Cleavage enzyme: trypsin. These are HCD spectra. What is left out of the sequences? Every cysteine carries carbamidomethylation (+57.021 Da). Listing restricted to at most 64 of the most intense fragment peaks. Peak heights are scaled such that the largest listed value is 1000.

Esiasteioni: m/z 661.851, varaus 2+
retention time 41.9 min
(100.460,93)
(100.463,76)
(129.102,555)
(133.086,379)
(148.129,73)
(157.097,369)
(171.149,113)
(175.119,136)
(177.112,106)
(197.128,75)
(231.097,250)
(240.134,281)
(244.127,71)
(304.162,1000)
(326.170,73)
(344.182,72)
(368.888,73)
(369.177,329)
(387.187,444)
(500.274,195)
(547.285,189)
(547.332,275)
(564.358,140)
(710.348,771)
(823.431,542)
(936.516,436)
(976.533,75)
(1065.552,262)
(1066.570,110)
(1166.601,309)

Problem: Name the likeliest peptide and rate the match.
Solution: [Carbamyl]-ITELLYKDER
Probability: 0.90
Could also be: none

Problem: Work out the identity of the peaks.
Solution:
| m/z | ion |
|---|---|
| 129.102 | a1 |
| 157.097 | b1 |
| 175.119 | y1 |
| 231.097 | int. TE |
| 240.134 | b2-H2O |
| 304.162 | y2 |
| 326.170 | int. TEL-H2O |
| 344.182 | int. TEL |
| 369.177 | b3-H2O |
| 387.187 | b3 |
| 500.274 | b4 |
| 547.285 | y4 |
| 710.348 | y5 |
| 823.431 | y6 |
| 936.516 | y7 |
| 1065.552 | y8 |
| 1166.601 | y9 |

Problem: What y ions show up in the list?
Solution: y1, y2, y4, y5, y6, y7, y8 and y9.

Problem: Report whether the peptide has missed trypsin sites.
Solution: 1, after K7.

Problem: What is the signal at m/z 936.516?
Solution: You are looking at y7 at m/z 936.516, which corresponds to the last 7 residues (LLYKDER), charge 1+.

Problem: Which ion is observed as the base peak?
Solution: That's y2 at m/z 304.162, in other words the last 2 residues (ER), charge 1+.